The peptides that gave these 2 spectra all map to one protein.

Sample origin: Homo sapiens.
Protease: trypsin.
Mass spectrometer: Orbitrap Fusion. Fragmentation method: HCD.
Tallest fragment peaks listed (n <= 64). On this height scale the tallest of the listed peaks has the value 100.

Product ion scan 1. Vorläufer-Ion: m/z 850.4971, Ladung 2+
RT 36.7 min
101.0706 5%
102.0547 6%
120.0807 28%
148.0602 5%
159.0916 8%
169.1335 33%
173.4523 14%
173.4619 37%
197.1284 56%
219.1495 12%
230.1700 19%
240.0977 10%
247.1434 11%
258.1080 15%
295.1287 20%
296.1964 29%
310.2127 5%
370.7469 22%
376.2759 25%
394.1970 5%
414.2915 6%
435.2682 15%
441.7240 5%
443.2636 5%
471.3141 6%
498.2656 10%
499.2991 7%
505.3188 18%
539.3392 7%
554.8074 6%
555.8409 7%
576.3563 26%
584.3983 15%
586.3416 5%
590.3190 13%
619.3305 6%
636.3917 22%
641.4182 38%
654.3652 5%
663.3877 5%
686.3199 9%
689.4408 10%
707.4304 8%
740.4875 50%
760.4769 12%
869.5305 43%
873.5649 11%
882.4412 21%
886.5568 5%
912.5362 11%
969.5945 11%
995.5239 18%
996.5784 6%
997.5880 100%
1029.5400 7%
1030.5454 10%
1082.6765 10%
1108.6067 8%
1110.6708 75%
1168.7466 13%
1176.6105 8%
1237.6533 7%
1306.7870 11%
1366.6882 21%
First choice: (+229.16)-ALGLGVEQLPVVFE, 99%
Matched peaks: 148.0602: y1 | 295.1287: y2 | 394.1970: y3 | 590.3190: y5 | 414.2915: b2 | 471.3141: b3 | 584.3983: b4 | 641.4182: b5 | 740.4875: b6 | 869.5305: b7 | 997.5880: b8 | 1110.6708: b9 | 1306.7870: b11 | 969.5945: a8 | 1082.6765: a9 | 296.1964: int PVV | 310.2127: int LPV | 443.2636: int PVVF | 101.0706: immonium Q | 102.0547: immonium E | 120.0807: immonium F | 230.1700: intact tag

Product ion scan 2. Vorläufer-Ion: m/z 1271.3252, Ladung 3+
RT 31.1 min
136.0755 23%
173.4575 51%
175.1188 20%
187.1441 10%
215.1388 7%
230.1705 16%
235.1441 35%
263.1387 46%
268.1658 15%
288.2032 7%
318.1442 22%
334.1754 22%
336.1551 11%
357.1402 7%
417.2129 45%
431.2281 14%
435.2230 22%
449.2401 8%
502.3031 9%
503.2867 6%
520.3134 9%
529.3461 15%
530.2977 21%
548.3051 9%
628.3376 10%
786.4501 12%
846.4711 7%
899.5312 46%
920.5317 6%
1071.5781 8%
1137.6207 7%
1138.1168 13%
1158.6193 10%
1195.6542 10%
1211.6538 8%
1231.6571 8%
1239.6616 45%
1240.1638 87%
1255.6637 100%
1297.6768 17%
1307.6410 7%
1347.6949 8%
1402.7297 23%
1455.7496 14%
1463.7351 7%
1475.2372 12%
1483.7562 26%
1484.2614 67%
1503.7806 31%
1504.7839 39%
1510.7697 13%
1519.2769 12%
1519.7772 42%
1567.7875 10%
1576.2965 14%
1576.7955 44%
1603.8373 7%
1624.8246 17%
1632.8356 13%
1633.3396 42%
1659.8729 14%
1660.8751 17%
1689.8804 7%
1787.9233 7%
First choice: VYATILNAGTNTDGFK(+229.16)EQGVTFPSGDIQEQLIR, 99%
Matched peaks: 175.1188: y1 | 288.2032: y2 | 529.3461: y4 | 786.4501: y6 | 899.5312: y7 | 1071.5781: y9 | 1158.6193: y10 | 1255.6637: y11 | 628.3376: y11++ | 1402.7297: y12 | 1503.7806: y13 | 1659.8729: y15 | 1787.9233: y16 | 1137.6207: y18++ | 1239.6616: y20++ | 1347.6949: y22++ | 1483.7562: y25++ | 1519.2769: y26++ | 1576.2965: y27++ | 1632.8356: y28++ | 263.1387: b2 | 334.1754: b3 | 435.2230: b4 | 548.3051: b5 | 846.4711: b8 | 1475.2372: y25-NH3++ | 1510.7697: y26-NH3++ | 1567.7875: y27-NH3++ | 417.2129: b4-H2O | 530.2977: b5-H2O | 235.1441: a2 | 520.3134: a5 | 187.1441: int TI-CO | 215.1388: int TI | 318.1442: int YAT-H2O | 336.1551: int YAT | 357.1402: int PSGD | 449.2401: int YATI | 136.0755: immonium Y | 230.1705: intact tag | 1138.1168: y18++ isotope | 1240.1638: y20++ isotope | 1484.2614: y25++ isotope | 1504.7839: y13 isotope | 1519.7772: y26++ isotope | 1576.7955: y27++ isotope | 1633.3396: y28++ isotope | 1660.8751: y15 isotope

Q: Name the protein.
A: Fatty acid synthase (FASN, P49327).